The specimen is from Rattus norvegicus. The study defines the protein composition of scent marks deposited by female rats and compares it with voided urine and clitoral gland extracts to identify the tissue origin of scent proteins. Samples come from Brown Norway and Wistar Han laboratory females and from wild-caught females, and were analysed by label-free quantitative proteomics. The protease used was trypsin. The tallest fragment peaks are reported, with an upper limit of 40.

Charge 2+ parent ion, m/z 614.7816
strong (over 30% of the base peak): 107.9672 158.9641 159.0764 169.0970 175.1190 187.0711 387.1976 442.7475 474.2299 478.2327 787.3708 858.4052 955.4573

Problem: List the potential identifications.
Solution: GESPAGQQSPDR (0.99)

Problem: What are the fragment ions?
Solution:
m/z 159.0764: a2
m/z 169.0970: int(PA)
m/z 175.1190: y1
m/z 187.0711: b2
m/z 387.1976: y3
m/z 474.2299: y4
m/z 478.2327: y9++
m/z 787.3708: y7
m/z 858.4052: y8
m/z 955.4573: y9